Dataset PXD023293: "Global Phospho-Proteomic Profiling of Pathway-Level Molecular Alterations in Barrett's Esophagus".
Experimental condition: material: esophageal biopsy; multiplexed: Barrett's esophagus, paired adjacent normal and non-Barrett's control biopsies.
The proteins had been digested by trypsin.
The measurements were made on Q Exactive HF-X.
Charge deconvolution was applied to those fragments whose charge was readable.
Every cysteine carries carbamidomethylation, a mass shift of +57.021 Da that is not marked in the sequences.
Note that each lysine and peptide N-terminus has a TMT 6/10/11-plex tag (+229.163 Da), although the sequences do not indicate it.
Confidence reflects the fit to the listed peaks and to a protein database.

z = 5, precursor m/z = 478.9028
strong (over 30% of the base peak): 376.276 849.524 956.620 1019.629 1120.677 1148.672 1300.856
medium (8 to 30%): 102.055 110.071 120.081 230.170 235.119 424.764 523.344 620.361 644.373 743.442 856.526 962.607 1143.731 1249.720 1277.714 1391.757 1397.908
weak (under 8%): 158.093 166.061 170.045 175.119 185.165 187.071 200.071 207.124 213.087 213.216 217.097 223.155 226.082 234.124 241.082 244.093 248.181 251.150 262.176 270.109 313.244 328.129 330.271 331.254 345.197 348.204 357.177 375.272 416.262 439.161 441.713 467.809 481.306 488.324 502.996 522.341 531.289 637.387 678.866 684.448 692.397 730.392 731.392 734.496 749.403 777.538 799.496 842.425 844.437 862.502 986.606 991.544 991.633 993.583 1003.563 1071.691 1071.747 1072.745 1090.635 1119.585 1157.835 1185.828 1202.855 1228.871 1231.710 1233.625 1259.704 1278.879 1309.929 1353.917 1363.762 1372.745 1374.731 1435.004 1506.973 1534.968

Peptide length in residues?
15 residues.

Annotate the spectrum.
m/z 175.119: y1 +R
m/z 416.262: y3 +QL
m/z 531.289: y4 +D
m/z 644.373: y5 +L
m/z 743.442: y6 +V
m/z 856.526: y7 +L
m/z 993.583: y8 +H
m/z 1090.635: y9 +P
m/z 1072.745: b4
m/z 1185.828: b5 +L
m/z 1300.856: b6 +D
m/z 1397.908: b7 +P
m/z 1534.968: b8 +H
m/z 158.093: y1-NH3
m/z 1157.835: a5
m/z 1506.973: a8
m/z 110.071: imm(H)
m/z 230.170: tag ion

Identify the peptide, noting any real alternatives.
KAGKLDPHLVLDQLR
Conf.: very strong